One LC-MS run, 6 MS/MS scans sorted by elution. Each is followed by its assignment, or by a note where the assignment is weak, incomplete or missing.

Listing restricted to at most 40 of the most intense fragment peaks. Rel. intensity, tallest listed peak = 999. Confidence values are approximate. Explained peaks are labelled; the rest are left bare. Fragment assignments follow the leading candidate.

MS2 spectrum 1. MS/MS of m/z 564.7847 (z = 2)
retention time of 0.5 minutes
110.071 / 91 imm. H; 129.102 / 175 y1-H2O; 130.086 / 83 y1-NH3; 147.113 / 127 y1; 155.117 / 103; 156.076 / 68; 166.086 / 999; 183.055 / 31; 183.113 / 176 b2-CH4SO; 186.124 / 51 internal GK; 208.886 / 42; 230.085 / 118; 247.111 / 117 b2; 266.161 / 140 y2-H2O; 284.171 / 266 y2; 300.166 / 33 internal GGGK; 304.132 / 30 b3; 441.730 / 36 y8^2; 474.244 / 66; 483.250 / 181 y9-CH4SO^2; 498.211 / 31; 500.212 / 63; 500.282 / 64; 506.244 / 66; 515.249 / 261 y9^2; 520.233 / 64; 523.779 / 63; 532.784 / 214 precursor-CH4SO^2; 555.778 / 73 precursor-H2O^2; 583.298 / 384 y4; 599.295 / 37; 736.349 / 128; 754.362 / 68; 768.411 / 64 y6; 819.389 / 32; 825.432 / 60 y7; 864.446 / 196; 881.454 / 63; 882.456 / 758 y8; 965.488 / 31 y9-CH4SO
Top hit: VM(ox)GGGKPW(ox)HK [fair] or VM(ox)GGGKP(ox)WHK [speculative]
The site of the modification is ambiguous.

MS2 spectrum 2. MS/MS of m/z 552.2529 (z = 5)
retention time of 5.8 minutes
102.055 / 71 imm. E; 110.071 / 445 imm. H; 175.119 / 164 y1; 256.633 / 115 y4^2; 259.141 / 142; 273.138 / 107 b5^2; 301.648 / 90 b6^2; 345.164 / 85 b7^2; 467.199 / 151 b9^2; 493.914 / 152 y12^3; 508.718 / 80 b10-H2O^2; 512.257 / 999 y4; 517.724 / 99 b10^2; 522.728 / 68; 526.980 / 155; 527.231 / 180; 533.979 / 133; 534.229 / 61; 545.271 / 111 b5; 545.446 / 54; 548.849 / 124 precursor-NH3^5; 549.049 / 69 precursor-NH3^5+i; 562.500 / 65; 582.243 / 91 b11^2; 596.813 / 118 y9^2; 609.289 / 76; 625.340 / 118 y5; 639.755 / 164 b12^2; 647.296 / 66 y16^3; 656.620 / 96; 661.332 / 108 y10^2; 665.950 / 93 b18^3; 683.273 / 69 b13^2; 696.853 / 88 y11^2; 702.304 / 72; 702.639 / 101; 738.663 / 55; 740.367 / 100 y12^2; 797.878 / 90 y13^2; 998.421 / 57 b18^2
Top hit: GHRGHGSEDTEDSAEHRHHLP(ox)SHR [tentative] or GHRGHGSEDTEDSAEHRHHLPSH(ox)R [speculative]
The site of the modification is ambiguous.

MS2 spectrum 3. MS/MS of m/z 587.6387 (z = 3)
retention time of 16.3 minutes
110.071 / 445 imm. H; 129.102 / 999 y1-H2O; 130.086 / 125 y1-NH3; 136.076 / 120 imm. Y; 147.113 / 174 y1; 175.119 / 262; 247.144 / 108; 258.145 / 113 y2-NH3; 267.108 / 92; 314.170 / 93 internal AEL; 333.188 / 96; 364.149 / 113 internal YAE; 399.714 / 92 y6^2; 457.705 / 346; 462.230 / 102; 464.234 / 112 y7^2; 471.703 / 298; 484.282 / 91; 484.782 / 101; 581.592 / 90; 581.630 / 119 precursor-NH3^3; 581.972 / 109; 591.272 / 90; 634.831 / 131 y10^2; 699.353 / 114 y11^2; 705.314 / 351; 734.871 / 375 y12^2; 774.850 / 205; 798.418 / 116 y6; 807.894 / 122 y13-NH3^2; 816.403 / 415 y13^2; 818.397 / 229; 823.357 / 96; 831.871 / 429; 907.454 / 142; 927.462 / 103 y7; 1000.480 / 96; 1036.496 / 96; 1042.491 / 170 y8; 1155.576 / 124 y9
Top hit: KYAELLDEHRTEQK with an M+1 precursor [firm]
Elemental formula: C76H122N22O26; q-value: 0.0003

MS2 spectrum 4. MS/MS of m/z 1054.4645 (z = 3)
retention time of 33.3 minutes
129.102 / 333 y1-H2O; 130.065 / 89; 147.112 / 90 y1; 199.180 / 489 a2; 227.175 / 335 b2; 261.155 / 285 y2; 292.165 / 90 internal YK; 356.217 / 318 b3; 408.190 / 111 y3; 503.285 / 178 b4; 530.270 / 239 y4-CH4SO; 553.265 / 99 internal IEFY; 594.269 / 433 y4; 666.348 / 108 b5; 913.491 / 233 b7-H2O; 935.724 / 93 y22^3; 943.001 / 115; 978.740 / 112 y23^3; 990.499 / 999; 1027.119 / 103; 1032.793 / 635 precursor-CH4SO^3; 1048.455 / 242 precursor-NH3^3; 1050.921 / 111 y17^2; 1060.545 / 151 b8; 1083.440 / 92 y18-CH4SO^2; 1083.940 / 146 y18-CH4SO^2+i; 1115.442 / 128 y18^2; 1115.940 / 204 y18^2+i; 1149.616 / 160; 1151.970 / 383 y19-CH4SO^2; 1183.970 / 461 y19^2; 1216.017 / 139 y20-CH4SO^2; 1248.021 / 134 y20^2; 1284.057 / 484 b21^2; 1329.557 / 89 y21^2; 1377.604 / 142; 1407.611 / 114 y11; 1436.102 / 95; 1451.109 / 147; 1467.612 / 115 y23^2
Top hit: LIEFYKHESC(cam)GQC(cam)TPC(cam)REGVDWM(ox)NK with an M+1 precursor [good] or LIEFYKHESC(cam)GQC(cam)TPC(cam)REGVDW(ox)MNK with an M+1 precursor [speculative]
The site of the modification is ambiguous.
Elemental formula: C134H202N38O43S4; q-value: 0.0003

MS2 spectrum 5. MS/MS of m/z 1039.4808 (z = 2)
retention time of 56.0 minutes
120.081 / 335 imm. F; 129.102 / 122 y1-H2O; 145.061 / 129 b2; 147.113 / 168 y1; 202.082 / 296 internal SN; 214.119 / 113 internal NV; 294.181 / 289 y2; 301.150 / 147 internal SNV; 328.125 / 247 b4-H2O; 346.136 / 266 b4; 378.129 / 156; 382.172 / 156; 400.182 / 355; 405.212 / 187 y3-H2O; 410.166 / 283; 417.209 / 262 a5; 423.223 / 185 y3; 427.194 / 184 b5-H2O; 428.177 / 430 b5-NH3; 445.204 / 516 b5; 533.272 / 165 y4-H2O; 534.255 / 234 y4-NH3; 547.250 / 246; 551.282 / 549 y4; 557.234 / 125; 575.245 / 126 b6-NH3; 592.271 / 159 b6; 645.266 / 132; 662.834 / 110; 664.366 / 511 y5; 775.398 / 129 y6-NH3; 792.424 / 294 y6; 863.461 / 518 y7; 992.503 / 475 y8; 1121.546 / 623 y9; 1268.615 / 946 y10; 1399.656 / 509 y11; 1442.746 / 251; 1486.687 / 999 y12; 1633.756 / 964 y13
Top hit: GSSNVFSMFEQ(deam)AQIQEFK [firm]
Elemental formula: C92H136N22O31S; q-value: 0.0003

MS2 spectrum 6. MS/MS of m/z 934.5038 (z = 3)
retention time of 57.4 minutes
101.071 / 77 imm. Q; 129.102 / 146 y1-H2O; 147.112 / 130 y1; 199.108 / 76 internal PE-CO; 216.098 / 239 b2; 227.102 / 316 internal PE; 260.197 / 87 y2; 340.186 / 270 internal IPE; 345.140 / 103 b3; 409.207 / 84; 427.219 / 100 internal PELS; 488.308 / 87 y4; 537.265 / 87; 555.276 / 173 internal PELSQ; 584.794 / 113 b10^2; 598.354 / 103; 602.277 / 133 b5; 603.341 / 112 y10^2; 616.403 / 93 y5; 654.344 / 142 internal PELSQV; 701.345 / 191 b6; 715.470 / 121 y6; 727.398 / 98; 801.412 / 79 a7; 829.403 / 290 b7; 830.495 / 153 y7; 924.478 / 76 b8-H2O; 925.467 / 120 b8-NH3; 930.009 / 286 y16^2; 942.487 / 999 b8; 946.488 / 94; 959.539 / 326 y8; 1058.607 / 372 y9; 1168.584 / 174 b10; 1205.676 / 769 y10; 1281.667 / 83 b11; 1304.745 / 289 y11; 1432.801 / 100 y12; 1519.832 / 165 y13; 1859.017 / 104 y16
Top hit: SQEKEVQIPELSQVFVEDVKDILK with an M+1 precursor [firm]
Elemental formula: C125H206N30O42; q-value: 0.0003

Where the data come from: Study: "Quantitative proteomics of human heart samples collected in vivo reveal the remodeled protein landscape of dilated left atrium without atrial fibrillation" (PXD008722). The specimen is from Homo sapiens. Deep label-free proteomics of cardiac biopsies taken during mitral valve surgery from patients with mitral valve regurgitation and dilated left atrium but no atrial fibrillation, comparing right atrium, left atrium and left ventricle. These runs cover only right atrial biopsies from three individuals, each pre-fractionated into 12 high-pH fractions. Experimental condition: material: right atrium biopsy; clinical group: mitral valve regurgitation; fraction: 11. Peptides were generated by digestion with trypsin. Spectra were recorded on Q Exactive using HCD fragmentation.